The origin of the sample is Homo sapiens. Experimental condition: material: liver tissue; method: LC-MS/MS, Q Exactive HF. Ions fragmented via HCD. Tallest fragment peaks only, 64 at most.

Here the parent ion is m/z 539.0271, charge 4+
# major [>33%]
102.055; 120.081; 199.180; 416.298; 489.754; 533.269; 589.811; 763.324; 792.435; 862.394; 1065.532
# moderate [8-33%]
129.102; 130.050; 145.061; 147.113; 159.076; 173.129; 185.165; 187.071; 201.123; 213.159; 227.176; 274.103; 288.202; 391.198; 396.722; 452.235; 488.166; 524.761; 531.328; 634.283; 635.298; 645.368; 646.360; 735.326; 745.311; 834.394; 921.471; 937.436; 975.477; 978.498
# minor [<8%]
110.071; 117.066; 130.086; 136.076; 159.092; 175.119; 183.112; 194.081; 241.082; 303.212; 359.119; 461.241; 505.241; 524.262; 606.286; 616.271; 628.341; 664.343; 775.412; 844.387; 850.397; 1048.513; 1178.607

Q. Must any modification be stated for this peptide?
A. Modifications to report: none.

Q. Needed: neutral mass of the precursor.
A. 2152.079 Da, where the mass equals 4 times (m/z − 1.00728).

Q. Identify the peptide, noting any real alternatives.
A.
1) KFDGGEEVLISGEFNDLRK (0.99)

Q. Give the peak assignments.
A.
| m/z | ion |
|---|---|
| 102.055 | imm E |
| 117.066 | internal-SG-CO |
| 120.081 | imm F |
| 129.102 | y1-H2O |
| 130.086 | y1-NH3 |
| 145.061 | internal-SG |
| 147.113 | y1 |
| 159.076 | internal-GE-CO |
| 173.129 | internal-IS-CO |
| 183.112 | internal-IS-H2O |
| 185.165 | internal-VL-CO |
| 187.071 | internal-GE |
| 199.180 | internal-LI-CO |
| 201.123 | internal-IS |
| 213.159 | internal-VL |
| 227.176 | internal-LI |
| 274.103 | internal-SGE |
| 303.212 | y2 |
| 359.119 | internal-DGGE |
| 391.198 | b3 |
| 396.722 | y6^2 |
| 416.298 | y3 |
| 452.235 | y7-H2O^2 |
| 461.241 | y7^2 |
| 489.754 | y8^2 |
| 505.241 | b5 |
| 524.262 | y9-H2O^2 |
| 524.761 | y9-NH3^2 |
| 531.328 | y4 |
| 533.269 | y9^2 |
| 589.811 | y10^2 |
| 606.286 | a6 |
| 616.271 | b6-H2O |
| 628.341 | y5-NH3 |
| 634.283 | b6 |
| 645.368 | y5 |
| 646.360 | y11^2 |
| 735.326 | a7 |
| 745.311 | b7-H2O |
| 763.324 | b7 |
| 775.412 | y6-NH3 |
| 792.435 | y6 |
| 834.394 | a8 |
| 844.387 | b8-H2O |
| 862.394 | b8 |
| 921.471 | y7 |
| 975.477 | b9 |
| 978.498 | y8 |
| 1048.513 | y9-NH3 |
| 1065.532 | y9 |
| 1178.607 | y10 |

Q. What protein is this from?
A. 2,4-dienoyl-CoA reductase [(3E)-enoyl-CoA-producing], mitochondrial (DECR1, Q16698), residues 298 to 316.

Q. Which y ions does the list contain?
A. y1, y2, y3, y4, y5, y6, y7, y8, y9, y10 and y11.

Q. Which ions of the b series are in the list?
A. b3, b5, b6, b7, b8 and b9.